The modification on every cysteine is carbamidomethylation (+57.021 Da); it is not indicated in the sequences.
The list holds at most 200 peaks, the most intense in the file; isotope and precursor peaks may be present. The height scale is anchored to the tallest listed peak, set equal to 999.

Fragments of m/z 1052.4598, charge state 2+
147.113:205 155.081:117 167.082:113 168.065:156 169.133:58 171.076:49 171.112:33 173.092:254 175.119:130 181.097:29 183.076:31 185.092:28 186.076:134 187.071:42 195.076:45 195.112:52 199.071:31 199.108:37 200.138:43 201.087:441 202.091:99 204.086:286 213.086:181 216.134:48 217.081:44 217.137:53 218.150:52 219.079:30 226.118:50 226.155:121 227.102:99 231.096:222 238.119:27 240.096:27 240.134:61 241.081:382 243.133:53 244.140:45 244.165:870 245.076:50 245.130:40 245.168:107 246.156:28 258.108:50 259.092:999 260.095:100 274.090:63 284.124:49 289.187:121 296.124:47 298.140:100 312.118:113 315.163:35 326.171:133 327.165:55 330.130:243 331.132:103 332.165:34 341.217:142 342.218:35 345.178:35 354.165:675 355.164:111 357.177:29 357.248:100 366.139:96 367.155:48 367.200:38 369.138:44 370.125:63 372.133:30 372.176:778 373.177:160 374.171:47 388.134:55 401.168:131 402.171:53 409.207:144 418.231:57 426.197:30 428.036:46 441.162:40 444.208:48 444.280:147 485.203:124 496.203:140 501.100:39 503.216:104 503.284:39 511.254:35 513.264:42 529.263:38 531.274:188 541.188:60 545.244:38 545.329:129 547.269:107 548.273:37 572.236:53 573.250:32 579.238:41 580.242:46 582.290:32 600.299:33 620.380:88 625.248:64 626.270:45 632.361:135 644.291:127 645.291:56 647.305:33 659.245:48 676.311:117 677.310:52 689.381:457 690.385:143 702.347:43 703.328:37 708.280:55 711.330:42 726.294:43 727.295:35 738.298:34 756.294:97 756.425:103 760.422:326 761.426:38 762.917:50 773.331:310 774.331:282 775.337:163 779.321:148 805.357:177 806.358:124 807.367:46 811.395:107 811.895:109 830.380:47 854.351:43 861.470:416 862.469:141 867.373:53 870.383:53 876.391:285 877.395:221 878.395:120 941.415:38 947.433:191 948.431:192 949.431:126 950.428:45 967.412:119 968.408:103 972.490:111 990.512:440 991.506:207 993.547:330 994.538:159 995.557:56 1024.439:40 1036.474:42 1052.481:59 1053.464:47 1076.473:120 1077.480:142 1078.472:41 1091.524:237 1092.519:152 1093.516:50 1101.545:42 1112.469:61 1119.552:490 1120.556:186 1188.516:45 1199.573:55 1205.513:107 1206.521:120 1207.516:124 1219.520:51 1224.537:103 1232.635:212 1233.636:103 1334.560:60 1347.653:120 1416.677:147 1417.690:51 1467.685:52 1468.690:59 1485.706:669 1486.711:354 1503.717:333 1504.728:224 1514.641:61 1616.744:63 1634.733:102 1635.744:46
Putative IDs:
#1 EELMSS[Phospho]DLEETAGSTSLPK (80%)
#2 EELMS[Phospho]SDLEETAGSTSLPK (20%)
Measured neutral mass: 2102.905 Da
Fragment annotation, assuming the first: 147.113 y1 +K, 244.165 y2 +P, 357.248 y3 +L, 444.280 y4 +S, 545.329 y5 +T, 632.361 y6 +S, 689.381 y7 +G, 760.422 y8 +A, 861.470 y9 +T, 990.512 y10 +E, 1119.552 y11 +E, 1232.635 y12 +L, 1347.653 y13 +D, 259.092 b2 +EE, 372.176 b3 +L, 503.216 b4 +M, 226.155 y2-H2O, 972.490 y10-H2O, 1101.545 y11-H2O, 1416.677 y14-H3PO4, 1503.717 y15-H3PO4, 241.081 b2-H2O, 354.165 b3-H2O, 485.203 b4-H2O, 572.236 b5-H2O, 231.096 a2, 155.081 internal TA-H2O, 173.092 internal TA, 217.137 internal LM-CO, 219.079 internal MS, 243.133 internal EL, 245.130 internal LM, 332.165 internal LMS, 374.171 internal ELM, 245.168 y2+i, 260.095 b2+i, 373.177 b3+i, 690.385 y7+i, 761.426 y8+i, 862.469 y9+i, 1120.556 y11+i, 1233.636 y12+i, 1417.690 y14-H3PO4+i, 1504.728 y15-H3PO4+i

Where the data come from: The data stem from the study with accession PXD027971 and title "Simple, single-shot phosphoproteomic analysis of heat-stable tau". The study's record names Macaca mulatta and Rattus norvegicus. The sample: material: dorsolateral prefrontal cortex; time: 15.5 years of age; age group: young; extract: heat-stable fraction, TiO2 phosphopeptide enrichment. Proteins were subjected to digestion with trypsin. Instrument of acquisition: Q Exactive.